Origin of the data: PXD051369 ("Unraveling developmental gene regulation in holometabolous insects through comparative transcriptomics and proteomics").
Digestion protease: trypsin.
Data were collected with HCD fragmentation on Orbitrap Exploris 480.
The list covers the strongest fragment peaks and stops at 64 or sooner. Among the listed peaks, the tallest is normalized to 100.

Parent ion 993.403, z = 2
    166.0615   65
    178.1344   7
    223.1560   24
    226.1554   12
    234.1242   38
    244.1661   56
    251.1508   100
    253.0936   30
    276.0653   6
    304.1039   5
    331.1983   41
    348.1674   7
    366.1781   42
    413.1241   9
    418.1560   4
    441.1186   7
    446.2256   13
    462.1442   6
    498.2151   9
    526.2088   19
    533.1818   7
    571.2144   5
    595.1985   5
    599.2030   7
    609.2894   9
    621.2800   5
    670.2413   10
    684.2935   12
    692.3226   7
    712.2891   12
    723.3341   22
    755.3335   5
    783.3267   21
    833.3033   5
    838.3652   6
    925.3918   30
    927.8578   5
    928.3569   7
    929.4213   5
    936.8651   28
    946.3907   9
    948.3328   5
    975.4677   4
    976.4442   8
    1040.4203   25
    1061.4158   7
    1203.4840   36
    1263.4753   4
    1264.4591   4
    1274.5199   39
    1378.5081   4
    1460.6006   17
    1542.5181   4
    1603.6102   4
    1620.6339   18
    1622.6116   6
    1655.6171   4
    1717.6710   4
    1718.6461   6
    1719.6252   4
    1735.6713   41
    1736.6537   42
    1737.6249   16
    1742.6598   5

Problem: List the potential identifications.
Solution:
1. IHDC[Carbamidomethyl]WAYDSDNYDSPK | near certain

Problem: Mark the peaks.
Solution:
223.1560: a2
226.1554: y2-H2O
244.1661: y2
251.1508: b2
253.0936: internal-HD
276.0653: internal-DC[Carbamidomethyl]
331.1983: y3
348.1674: b3-H2O
366.1781: b3
413.1241: internal-HDC[Carbamidomethyl]
418.1560: internal-C[Carbamidomethyl]WA
446.2256: y4
462.1442: internal-DC[Carbamidomethyl]W
498.2151: a4
526.2088: b4
533.1818: internal-DC[Carbamidomethyl]WA
599.2030: internal-HDC[Carbamidomethyl]W
609.2894: y5
684.2935: a5
712.2891: b5
723.3341: y6
755.3335: a6
783.3267: b6
838.3652: y7
925.3918: y8
927.8578: y15-H2O++
928.3569: y15-NH3++
936.8651: y15++
946.3907: b7
1040.4203: y9
1061.4158: b8
1203.4840: y10
1263.4753: b10
1274.5199: y11
1460.6006: y12
1603.6102: y13-NH3
1620.6339: y13
1655.6171: b13
1718.6461: y14-NH3
1735.6713: y14

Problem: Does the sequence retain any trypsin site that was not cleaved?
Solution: There are none.

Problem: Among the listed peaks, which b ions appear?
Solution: b2, b3, b4, b5, b6, b7, b8, b10 and b13.

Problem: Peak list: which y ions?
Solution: y2, y3, y4, y5, y6, y7, y8, y9, y10, y11, y12, y13, y14 and y15.

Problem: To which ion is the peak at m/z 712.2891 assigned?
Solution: The peak at m/z 712.2891 is assigned to b5, which represents the first 5 residues (IHDCW), charge 1+.